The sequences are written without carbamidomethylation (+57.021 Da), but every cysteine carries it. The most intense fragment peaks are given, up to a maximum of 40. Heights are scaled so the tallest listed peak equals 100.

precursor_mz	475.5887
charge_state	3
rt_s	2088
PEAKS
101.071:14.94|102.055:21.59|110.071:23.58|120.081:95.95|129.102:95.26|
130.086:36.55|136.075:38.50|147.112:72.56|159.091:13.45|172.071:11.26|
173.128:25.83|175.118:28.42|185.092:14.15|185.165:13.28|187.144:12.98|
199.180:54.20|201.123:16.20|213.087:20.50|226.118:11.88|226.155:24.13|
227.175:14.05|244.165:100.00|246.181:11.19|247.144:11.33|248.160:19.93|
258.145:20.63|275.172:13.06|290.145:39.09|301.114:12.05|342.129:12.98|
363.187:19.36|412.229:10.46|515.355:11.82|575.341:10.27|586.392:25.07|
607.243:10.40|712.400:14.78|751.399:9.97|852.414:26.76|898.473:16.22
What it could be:
#1 ILNGEWHLVSEK: confident
Monoisotopic mass: 1423.7460 Da
Share of listed intensity explained: 40%
Bond coverage: 6 of 11
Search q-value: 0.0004
Assignments:
m/z 102.06: E immonium
m/z 110.07: H immonium
m/z 129.10: y1-H2O
m/z 130.09: y1-NH3
m/z 147.11: y1
m/z 159.09: W immonium
m/z 199.18: a2
m/z 227.18: b2
m/z 258.15: y2-H2O
m/z 301.11: int(NGE)
m/z 363.19: y3
m/z 575.34: y5
m/z 712.40: y6
m/z 898.47: y7

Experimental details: Protein cleavage by trypsin. Acquisition was done on Q Exactive HF-X.